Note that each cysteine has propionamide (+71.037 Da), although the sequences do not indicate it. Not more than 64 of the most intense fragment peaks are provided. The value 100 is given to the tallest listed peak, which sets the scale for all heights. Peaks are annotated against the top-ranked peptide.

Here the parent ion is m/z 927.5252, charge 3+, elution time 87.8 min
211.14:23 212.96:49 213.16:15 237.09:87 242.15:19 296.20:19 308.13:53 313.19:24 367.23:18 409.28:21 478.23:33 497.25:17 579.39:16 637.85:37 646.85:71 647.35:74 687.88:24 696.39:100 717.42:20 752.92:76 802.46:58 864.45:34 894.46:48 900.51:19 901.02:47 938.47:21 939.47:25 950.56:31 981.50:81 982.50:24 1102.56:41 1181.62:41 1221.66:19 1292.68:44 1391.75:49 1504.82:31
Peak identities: {"y2+": 237.09, "y3+": 308.13, "y5+": 478.23, "y9+": 864.45, "b12+": 1221.66, "b13+": 1292.68, "b13++": 646.85, "b14+": 1391.75, "b14++": 696.39, "b15++": 752.92, "b16++": 802.46, "b4-H2O+": 367.23, "b13-H2O++": 637.85, "b14-NH3++": 687.88, "b18-H2O++": 900.51, "b18-NH3++": 901.02, "b19-NH3++": 950.56, "VL internal": 213.16, "QL internal": 242.15, "GLAA internal": 313.19, "b13++ isotope": 647.35}
Putative peptide: GLTISQLHQSGVAVLVLTVLSSVGLAAM(ox)
How sure: 0.90
Chemical formula: C123H214N32O38S | Theoretical neutral mass: 2779.5518 Da | Mass error: +0.7 ppm | Cleavages seen: 9 of 27 | Protein: Succinate dehydrogenase cytochrome b560 subunit, mitochondrial (SDHC, P35720) | Residues: 142-169 | Taxon: Bos taurus | Measured neutral mass: 2779.554 Da | Stretches of unproven order: G1-V12, L17-V19, L20-V23, G24-L25, A27-M28

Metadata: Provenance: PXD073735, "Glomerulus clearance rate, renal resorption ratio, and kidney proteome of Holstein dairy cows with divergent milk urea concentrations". The material is from Bos taurus. Sample conditions: strain: German Holstein; material: kidney cortex and medulla; medium: total mixed ration, 15% crude protein. enzyme=trypsin. The instrument in this experiment was Q Exactive HF.